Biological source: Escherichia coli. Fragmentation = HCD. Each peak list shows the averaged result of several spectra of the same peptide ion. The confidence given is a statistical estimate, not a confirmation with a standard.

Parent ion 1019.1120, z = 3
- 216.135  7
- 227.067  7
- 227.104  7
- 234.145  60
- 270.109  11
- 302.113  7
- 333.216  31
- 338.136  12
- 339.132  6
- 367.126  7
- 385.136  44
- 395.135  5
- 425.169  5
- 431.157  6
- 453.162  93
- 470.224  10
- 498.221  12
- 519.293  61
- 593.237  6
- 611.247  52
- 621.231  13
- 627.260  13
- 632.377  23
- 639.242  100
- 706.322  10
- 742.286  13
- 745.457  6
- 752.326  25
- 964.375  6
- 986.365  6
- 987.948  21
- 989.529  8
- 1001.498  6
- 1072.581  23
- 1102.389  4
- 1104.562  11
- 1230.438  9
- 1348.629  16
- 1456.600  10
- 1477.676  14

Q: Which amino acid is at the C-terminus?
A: Lysine (K).

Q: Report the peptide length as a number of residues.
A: Residue count: 26.

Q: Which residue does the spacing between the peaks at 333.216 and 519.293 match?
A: The observed gap, 186.077, agrees with the residue mass of tryptophan (W), 186.079.

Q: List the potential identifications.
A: Q[-17.0265]PEDWLDDVPGDDIEDEDDEIIWVSK (confidence 0.99)

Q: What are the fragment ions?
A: 216.14 = y2-18; 227.10 = PE internal; 234.15 = y2; 270.11 = PGD internal; 302.11 = DW internal; 333.22 = y3; 338.14 = b3; 385.14 = PGDD internal; 425.17 = a4; 431.16 = EDW internal; 453.16 = b4; 498.22 = PGDDI internal; 519.29 = y4; 611.25 = a5; 621.23 = b5-18; 627.26 = PGDDIE internal; 632.38 = y5; 639.24 = b5; 745.46 = y6; 752.33 = b6; 964.38 = b8-18; 987.95 = y17^2; 989.53 = y8; 1104.56 = y9; 1348.63 = y11; 1477.68 = y12

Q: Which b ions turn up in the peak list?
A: b3, b4, b5 and b6.